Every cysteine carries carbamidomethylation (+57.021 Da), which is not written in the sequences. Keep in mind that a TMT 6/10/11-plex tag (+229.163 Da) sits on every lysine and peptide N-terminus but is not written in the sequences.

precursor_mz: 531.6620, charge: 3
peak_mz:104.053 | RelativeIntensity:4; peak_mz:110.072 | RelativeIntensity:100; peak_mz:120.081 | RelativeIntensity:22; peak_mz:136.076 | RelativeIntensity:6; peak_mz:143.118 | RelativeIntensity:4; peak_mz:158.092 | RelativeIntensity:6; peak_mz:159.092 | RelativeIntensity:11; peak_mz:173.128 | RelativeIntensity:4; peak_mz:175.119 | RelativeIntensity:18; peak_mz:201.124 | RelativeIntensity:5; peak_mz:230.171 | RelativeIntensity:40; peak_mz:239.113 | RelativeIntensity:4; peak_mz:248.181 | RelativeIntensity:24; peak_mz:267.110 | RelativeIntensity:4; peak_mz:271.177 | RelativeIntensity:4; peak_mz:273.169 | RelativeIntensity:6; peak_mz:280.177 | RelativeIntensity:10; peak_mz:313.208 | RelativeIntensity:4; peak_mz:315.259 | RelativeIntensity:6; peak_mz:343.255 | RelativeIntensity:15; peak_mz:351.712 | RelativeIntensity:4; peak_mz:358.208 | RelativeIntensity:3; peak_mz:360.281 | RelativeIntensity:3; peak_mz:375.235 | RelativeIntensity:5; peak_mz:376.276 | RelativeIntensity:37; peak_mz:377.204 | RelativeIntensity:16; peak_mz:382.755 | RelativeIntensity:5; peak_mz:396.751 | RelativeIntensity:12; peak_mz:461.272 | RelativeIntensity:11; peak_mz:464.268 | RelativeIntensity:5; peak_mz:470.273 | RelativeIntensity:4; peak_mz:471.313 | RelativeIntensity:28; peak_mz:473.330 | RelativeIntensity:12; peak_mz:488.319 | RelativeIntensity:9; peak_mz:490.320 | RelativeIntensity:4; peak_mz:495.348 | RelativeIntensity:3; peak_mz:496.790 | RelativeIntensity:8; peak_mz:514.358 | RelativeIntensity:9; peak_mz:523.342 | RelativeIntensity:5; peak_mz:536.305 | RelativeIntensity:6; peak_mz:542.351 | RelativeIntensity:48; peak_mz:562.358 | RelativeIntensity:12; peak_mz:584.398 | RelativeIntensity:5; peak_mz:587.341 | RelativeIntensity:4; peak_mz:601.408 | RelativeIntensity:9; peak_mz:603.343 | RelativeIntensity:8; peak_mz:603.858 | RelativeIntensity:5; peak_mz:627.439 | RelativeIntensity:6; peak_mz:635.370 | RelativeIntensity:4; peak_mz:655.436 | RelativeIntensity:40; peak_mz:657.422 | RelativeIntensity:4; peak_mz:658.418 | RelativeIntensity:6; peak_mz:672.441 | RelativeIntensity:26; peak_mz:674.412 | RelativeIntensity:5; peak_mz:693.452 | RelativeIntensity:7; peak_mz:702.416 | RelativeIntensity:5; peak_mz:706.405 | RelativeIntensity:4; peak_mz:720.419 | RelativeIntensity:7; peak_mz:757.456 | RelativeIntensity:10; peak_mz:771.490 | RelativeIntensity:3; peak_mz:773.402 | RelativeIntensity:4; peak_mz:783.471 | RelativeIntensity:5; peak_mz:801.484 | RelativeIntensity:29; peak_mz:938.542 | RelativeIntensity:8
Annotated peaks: {"y1 +R": 175.119, "y3 +SI": 375.235, "y4 +L": 488.319, "y5 +I": 601.408, "y6 +A": 672.441, "y7 +E": 801.484, "y8 +H": 938.542, "b1 +L": 343.255, "b2 +Q": 471.313, "b3 +A": 542.351, "b4 +L": 655.436, "b5++ +H": 396.751, "b6++ +E": 461.272, "b7++ +A": 496.790, "y1-NH3": 158.092, "y2-NH3": 271.177, "y3-NH3": 358.208, "y7-H2O": 783.471, "a1": 315.259, "a3": 514.358, "a4": 627.439, "int(LS-CO)": 173.128, "int(LS)": 201.124, "int(HE-CO)": 239.113, "int(HE)": 267.110, "imm H": 110.072, "cleaved tag": 230.171}
Suggested sequence: LQALHEAILSIR (99%)
PTMs: only the fixed ones | Calculated monoisotopic mass: 1591.9613 Da | Share of listed intensity explained: 62% | Bonds covered: 10 of 11 | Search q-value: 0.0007 | Observed mass: 1591.964 Da | Order taken from the database: S10-I11

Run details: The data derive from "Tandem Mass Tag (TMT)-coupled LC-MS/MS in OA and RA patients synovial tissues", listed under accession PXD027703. The specimen is from Homo sapiens. Sample details: run type: fraction series; material: synovial tissue; mixed groups: rheumatoid arthritis pools and osteoarthritis pools; extract: high pH reversed-phase peptide fraction. The peptides result from digestion with trypsin. Instrument: Q Exactive; fragmentation: HCD.